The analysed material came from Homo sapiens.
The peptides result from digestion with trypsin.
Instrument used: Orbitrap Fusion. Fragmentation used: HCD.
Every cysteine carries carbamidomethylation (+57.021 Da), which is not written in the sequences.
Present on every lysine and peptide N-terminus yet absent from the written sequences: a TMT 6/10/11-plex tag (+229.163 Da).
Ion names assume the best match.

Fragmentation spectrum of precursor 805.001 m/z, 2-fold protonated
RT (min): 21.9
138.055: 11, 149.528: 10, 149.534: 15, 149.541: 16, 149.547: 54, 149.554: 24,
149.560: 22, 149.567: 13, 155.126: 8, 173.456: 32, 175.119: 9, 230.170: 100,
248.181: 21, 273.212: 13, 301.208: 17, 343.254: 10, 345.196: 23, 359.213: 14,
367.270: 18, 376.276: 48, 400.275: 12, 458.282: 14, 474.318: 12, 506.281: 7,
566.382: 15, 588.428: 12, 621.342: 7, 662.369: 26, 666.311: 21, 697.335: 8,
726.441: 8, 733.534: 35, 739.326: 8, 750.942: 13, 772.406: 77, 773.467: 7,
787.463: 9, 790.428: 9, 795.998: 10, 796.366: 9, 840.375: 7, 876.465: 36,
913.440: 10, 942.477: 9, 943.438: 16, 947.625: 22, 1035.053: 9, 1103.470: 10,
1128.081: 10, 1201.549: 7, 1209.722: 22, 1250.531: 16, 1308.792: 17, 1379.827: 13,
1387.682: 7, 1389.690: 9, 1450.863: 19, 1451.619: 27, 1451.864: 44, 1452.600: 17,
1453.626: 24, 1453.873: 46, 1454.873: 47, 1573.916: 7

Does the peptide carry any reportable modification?
None to report.

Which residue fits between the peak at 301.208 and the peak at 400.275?
The observed gap, 99.067, agrees with the residue mass of valine (V), 99.068.

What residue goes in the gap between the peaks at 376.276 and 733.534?
A residue mass of 357.258, that of lysine (K) with a TMT 6/10/11-plex tag, matches the observed gap of 357.258.

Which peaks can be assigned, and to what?
376.276 [y1 +K]; 733.534 [y2 +K]; 947.625 [y4 +VD]; 474.318 [y4++]; 1209.722 [y6 +FD]; 1308.792 [y7 +V]; 301.208 [b1 +A]; 400.275 [b2 +V]; 662.369 [b4 +FD]; 876.465 [b6 +VD]; 273.212 [a1]; 795.998 [prec-H2O++]; 230.170 [tag ion]

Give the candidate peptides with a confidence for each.
AVFDVDKK, 0.99
Probable co-eluting peptide: EFCPNEQNWR (2+, m/z 804.88): 175.119 [y1]; 506.281 [b2]; 666.311 [b3]; 943.438 [y7]; 1103.470 [y8]; 1250.531 [y9]